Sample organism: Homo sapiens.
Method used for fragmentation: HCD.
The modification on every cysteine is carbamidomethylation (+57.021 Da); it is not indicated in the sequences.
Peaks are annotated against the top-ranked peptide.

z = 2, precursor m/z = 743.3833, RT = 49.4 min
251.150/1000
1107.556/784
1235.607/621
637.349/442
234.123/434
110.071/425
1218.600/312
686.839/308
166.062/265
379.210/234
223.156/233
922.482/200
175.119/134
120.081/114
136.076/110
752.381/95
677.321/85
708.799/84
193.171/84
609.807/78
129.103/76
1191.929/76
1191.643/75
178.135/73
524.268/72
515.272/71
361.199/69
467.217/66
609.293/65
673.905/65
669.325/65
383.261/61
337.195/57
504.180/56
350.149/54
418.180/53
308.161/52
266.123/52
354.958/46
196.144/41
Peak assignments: 175.119 is y(1) +R, 361.199 is y(2) +W, 524.268 is y(3) +Y, 637.349 is y(4) +I, 752.381 is y(5) +D, 922.482 is y(7) +GL, 1107.556 is y(9) +GQ, 1235.607 is y(10) +Q, 686.839 is y(11)(2+) +H, 251.150 is b(2) +LH, 379.210 is b(3) +Q, 1218.600 is y(10)-NH3, 609.807 is y(10)-NH3(2+), 223.156 is a(2), 266.123 is internal HQ, 350.149 is internal YW, 110.071 is H immonium, 136.076 is Y immonium
Peptide call: LHQGQGLDIYWR, 99%
Molecular formula: C68H100N20O18 | Theoretical neutral mass: 1484.7524 Da | Matched intensity: 72% | Bond coverage: 9 of 11 | From protein: Geranylgeranyl pyrophosphate synthase (GGPS1, O95749) | Protein positions: 122-133 | Observed mass: 1484.752 Da | Order not shown by the fragments: G4-Q5, G6-L7